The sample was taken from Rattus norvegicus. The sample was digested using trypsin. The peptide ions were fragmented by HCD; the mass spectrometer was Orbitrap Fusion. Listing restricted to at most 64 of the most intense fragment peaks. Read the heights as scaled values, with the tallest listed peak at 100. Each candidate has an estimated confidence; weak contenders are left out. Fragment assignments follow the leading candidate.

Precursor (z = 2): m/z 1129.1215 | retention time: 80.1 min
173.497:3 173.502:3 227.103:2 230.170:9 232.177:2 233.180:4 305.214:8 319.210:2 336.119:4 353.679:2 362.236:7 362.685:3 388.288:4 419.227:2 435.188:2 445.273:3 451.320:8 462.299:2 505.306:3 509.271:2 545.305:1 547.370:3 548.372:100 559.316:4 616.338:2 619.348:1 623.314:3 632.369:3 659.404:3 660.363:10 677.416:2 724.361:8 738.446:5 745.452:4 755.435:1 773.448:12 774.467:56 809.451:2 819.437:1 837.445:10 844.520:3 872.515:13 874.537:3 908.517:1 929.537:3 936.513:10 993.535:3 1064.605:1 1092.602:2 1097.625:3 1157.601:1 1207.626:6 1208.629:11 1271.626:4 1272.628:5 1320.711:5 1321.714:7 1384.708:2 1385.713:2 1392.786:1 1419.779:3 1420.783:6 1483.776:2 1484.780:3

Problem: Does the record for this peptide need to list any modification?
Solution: Yes, the following: a TMTpro tag on the N-terminus, oxidation on M2 and a TMTpro tag on K15.

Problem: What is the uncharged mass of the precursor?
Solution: Multiplying (m/z − 1.00728) by 2 gives a neutral mass of 2256.228 Da.

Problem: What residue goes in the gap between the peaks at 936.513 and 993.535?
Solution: Between the peaks lies a gap of 57.022, matching glycine (G), for which the residue mass is 57.021.

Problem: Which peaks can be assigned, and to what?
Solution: 451.320 (y1), 548.372 (y2), 677.416 (y3), 774.467 (y4), 362.236 (b1), 509.271 (b2), 623.314 (b3), 724.361 (b4), 837.445 (b5), 936.513 (b6), 993.535 (b7), 1271.626 (b9), 1384.708 (b10), 1483.776 (b11), 659.404 (y3-H2O), 809.451 (y12-NH3²⁺), 445.273 (b2-CH4SO), 559.316 (b3-CH4SO), 660.363 (b4-CH4SO), 773.448 (b5-CH4SO), 819.437 (b5-H2O), 872.515 (b6-CH4SO), 929.537 (b7-CH4SO), 1092.602 (b8-CH4SO), 1207.626 (b9-CH4SO), 1320.711 (b10-CH4SO), 1419.779 (b11-CH4SO), 908.517 (a6), 227.103 (internal-PE), 336.119 (internal-GYD), 435.188 (internal-VGYD), 305.214 (tag ion), 1272.628 (b9+i), 1321.714 (b10-CH4SO+i), 1385.713 (b10+i), 1484.780 (b11+i)

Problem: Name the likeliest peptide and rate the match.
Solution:
1. (+304.21)-GM(+15.99)NTLVGYDLVPEPK(+304.21)	99%

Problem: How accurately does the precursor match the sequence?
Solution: m/z calculated: 1129.1233. Resulting error: -1.6 ppm.

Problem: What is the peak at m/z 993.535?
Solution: m/z 993.535: b7, the first 7 residues (GMNTLVG), charge 1+.

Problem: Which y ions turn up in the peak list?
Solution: y1, y2, y3 and y4.